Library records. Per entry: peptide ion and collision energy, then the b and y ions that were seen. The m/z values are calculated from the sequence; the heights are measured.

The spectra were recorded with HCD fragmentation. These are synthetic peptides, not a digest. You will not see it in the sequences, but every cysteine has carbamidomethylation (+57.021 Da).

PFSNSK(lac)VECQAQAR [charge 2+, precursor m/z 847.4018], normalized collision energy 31
175.12/51% [y1]
245.13/79% [b2]
246.16/57% [y2]
332.16/55% [b3]
374.21/33% [y3]
445.25/36% [y4]
446.20/33% [b4]
481.23/1% [b8²⁺]
533.24/20% [b5]
573.31/14% [y5]
624.80/1% [y10²⁺]
733.35/81% [b6]
832.42/13% [b7]
862.38/1% [y7]
961.45/1% [y8]
961.46/100% [b8]
1161.57/1% [y9]
1448.65/1% [b12]
1519.68/1% [b13]

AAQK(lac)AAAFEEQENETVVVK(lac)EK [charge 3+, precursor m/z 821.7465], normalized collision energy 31
143.08/19% [b2]
147.11/20% [y1]
236.13/1% [b4²⁺]
271.14/34% [b3]
276.16/29% [y2]
337.71/1% [y5²⁺]
342.69/1% [b7²⁺]
387.24/2% [y6²⁺]
416.22/3% [b8²⁺]
437.77/3% [y7²⁺]
471.26/43% [b4]
476.27/100% [y3]
480.74/4% [b9²⁺]
502.29/5% [y8²⁺]
542.29/43% [b5]
545.26/13% [b10²⁺]
559.31/3% [y9²⁺]
575.34/83% [y4]
609.29/1% [b11²⁺]
613.33/45% [b6]
623.83/1% [y10²⁺]
673.81/2% [b12²⁺]
674.41/95% [y5]
684.37/45% [b7]
730.84/12% [b13²⁺]
773.48/49% [y6]
831.44/28% [b8]
874.52/66% [y7]
890.44/5% [y14²⁺]
960.48/14% [b9]
961.47/7% [y16²⁺]
1003.57/23% [y8]
1089.52/8% [b10]
1117.61/39% [y9]
1217.58/1% [b11]
1246.65/17% [y10]
1346.62/3% [b12]
1374.71/9% [y11]
1460.67/3% [b13]
1503.75/13% [y12]
1589.71/1% [b14]
1632.80/1% [y13]
1690.76/1% [b15]

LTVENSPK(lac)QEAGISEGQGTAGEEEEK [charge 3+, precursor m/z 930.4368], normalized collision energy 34
147.11/16% [y1]
215.14/18% [b2]
276.16/18% [y2]
405.20/15% [y3]
471.25/7% [b8²⁺]
534.24/33% [y4]
599.80/13% [b10²⁺]
644.33/21% [b6]
663.28/13% [y5]
720.30/85% [y6]
791.34/56% [y7]
892.39/45% [y8]
941.49/15% [b8]
949.41/100% [y9]
1069.55/14% [b9]
1077.47/12% [y10]
1134.49/70% [y11]
1198.59/12% [b10]
1263.53/14% [y12]
1326.65/15% [b12]
1350.57/63% [y13]
1520.67/10% [y15]

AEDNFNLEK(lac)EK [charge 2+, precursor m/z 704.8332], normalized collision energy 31
147.11/75% [y1]
201.09/84% [b2]
276.16/50% [y2]
430.16/26% [b4]
476.27/94% [y3]
490.26/14% [y7²⁺]
577.23/16% [b5]
604.79/4% [y9²⁺]
605.31/94% [y4]
669.31/4% [y10²⁺]
718.40/55% [y5]
832.44/100% [y6]
979.51/23% [y7]
1208.58/44% [y9]

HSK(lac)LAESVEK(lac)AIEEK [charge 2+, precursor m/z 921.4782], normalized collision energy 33
147.11/44% [y1]
225.10/100% [b2]
276.16/47% [y2]
405.20/42% [y3]
425.21/64% [b3]
518.28/46% [y4]
538.30/55% [b4]
589.32/42% [y5]
609.34/40% [b5]
627.32/23% [b10²⁺]
662.84/12% [b11²⁺]
738.38/34% [b6]
789.44/35% [y6]
825.41/17% [b7]
918.48/25% [y7]
924.48/24% [b8]
1017.55/17% [y8]
1053.52/59% [b9]
1104.58/36% [y9]
1233.62/37% [y10]
1253.64/41% [b10]
1304.66/73% [y11]
1324.67/74% [b11]
1417.74/50% [y12]
1437.76/25% [b12]
1566.80/17% [b13]
1617.86/36% [y13]
1704.89/28% [y14]

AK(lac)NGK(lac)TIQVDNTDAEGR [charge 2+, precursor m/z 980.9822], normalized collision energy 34
175.12/21% [y1]
232.14/40% [y2]
272.16/68% [b2]
361.18/13% [y3]
386.20/28% [b3]
432.22/55% [y4]
443.22/28% [b4]
547.25/17% [y5]
643.34/5% [b5]
648.29/17% [y6]
744.39/10% [b6]
762.34/81% [y7]
877.36/70% [y8]
976.43/62% [y9]
1104.49/100% [y10]
1217.58/57% [y11]
1318.62/96% [y12]
1518.74/16% [y13]
1575.76/25% [y14]
1689.80/27% [y15]